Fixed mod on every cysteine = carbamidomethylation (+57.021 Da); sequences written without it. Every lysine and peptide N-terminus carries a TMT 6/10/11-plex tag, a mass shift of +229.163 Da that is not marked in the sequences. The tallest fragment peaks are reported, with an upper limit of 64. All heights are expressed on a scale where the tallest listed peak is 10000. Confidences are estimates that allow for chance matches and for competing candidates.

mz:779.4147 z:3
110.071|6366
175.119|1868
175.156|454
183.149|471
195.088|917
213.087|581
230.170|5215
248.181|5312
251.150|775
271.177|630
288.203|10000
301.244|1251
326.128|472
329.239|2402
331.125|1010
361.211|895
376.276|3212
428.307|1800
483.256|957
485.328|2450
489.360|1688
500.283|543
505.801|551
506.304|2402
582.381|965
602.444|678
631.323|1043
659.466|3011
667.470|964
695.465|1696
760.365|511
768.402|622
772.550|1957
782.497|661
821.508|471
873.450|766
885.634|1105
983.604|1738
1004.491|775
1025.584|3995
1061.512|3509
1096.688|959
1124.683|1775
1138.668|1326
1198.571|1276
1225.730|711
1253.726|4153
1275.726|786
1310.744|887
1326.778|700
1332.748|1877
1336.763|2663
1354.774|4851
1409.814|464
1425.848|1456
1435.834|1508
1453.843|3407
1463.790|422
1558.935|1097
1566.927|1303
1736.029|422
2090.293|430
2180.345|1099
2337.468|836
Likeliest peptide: VVGPISGADLHGMLEMPDLR
Chance of being right: 0.99
Modified residues: only the fixed ones; Molecular formula: C99[13C]4H171N26[15N]O30S2; Calculated monoisotopic mass: 2335.2231 Da; Mass error: -0.4 ppm; Share of listed intensity explained: 52%; Cleavages seen: 16 of 19; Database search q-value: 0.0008; Observed mass: 2335.222 Da; Order not fixed by the main ion series: G7-D9, P17-D18
Fragment matches:
mz,ion
110.071,imm. H
175.119,y1
195.088,int. HG
213.087,int. PD
230.170,tag ion
251.150,int. LH
271.177,y2-17
288.203,y2
301.244,a1
326.128,int. HGM
329.239,b1
331.125,int. SGAD
428.307,b2
483.256,y4-17
485.328,b3
500.283,y4
582.381,b4
631.323,y5
667.470,a5
695.465,b5
760.365,y6
782.497,b6
821.508,b7-18
873.450,y7
1004.491,y8
1025.584,b9
1061.512,y9
1138.668,b10
1198.571,y10
1275.726,b11
1332.748,b12
1463.790,b13

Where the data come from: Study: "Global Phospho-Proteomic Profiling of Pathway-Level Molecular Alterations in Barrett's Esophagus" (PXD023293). This one is from Homo sapiens. The protease here was trypsin. Instrument | Q Exactive HF-X. The software merged each recognised isotope cluster into one peak at charge 1.